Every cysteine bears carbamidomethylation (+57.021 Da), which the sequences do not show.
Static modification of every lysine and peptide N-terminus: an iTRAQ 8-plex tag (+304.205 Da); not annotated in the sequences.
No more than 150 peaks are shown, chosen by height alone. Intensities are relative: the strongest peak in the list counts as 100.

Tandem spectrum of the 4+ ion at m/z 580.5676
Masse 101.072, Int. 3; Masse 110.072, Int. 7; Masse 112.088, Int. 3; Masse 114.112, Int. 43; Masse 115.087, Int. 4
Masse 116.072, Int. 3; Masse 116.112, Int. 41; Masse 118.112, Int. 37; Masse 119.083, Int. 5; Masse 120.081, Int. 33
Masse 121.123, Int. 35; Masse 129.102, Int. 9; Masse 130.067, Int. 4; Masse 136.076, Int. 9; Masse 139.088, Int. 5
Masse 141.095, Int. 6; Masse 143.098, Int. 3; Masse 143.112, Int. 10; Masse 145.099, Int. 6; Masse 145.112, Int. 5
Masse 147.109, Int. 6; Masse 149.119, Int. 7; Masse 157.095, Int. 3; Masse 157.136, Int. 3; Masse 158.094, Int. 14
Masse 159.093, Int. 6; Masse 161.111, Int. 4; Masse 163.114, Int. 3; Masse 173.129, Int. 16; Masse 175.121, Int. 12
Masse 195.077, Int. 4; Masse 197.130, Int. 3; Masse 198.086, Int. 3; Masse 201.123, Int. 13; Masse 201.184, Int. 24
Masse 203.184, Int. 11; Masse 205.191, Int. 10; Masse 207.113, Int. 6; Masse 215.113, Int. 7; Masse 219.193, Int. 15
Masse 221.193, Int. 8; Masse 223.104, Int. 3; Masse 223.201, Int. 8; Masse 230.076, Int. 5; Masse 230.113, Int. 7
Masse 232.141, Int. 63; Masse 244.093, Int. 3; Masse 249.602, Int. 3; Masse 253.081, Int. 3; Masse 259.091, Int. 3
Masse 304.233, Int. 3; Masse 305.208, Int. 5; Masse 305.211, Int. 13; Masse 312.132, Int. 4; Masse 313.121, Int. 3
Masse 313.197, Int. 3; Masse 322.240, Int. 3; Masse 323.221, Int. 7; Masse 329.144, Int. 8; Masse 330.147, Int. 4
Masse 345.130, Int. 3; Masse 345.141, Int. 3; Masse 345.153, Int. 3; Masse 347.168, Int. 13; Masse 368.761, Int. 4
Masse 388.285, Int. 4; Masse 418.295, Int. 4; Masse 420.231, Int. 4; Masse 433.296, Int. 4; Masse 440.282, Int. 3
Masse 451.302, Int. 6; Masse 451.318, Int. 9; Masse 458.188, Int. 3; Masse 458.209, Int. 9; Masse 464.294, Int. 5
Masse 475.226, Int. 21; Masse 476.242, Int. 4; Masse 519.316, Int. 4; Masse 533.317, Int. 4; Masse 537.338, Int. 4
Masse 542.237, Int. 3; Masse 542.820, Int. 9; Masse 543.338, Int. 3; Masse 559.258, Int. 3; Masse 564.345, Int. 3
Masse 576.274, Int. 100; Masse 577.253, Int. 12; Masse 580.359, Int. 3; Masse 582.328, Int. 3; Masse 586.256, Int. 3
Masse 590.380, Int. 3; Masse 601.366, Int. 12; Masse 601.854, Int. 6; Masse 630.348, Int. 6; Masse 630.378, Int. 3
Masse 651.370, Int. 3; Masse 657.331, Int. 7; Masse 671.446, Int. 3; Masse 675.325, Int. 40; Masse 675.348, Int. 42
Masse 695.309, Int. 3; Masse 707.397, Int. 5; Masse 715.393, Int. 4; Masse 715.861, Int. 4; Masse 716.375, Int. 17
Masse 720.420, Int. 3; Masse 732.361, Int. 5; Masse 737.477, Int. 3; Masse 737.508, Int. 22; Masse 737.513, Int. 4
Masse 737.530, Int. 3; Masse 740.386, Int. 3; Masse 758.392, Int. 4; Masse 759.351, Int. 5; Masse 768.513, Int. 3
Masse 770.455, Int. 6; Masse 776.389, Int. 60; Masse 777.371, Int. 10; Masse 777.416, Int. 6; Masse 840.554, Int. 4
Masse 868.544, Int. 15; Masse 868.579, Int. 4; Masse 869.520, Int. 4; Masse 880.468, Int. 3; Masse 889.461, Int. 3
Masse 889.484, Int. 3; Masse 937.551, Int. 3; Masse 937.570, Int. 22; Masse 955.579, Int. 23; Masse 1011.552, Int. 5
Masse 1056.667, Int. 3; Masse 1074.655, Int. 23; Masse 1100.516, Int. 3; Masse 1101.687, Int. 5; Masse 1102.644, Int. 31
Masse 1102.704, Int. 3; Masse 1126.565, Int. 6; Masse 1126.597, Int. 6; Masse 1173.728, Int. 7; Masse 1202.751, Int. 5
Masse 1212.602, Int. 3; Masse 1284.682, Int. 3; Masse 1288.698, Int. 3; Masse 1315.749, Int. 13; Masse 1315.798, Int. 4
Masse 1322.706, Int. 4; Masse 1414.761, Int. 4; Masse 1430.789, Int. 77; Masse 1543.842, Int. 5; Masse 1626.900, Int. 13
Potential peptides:
1) KMSFVNDLTVTQDGR (confidence 99%)
Modifications: only the fixed ones; Molecular formula: C86[13C]14H167N27[15N]2O31S; Protein match: Adipocyte plasma membrane-associated protein (APMAP, A0ABI7VY13); Residues: 267-281; Organism: Felis catus; Observed mass: 2318.241 Da
Explained peaks: {"101.072": "Imm-Q", "112.088": "Imm-R-17", "114.112": "reporter ion", "116.112": "reporter ion", "118.112": "reporter ion", "121.123": "reporter ion", "158.094": "y1-17", "173.129": "internal TV-28", "175.121": "y1", "201.123": "internal TV", "215.113": "y2-17", "230.076": "internal ND", "230.113": "internal TQ", "232.141": "y2", "244.093": "internal QD", "305.211": "whole tag", "329.144": "internal VND", "345.141": "internal TQD", "347.168": "y3", "475.226": "y4", "542.820": "b4-18^2", "559.258": "y5-17", "576.274": "y5", "601.366": "b5^2", "657.331": "y6-18", "675.348": "y6", "707.397": "b7-17^2", "737.513": "b1", "758.392": "y7-18", "759.351": "y7-17", "776.389": "y7", "840.554": "a2", "868.544": "b2", "889.484": "y8", "937.570": "b3-18", "955.579": "b3", "1074.655": "a4", "1100.516": "y10-18", "1102.644": "b4", "1315.749": "b6", "1430.789": "b7", "1626.900": "b9-18"}

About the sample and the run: Sample: Felis catus. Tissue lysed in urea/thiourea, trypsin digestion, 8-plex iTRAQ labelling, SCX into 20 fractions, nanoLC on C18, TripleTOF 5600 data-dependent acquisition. Experimental condition: time: 7 days post-infection. Proteolysis: trypsin. MS instrument: TripleTOF 5600.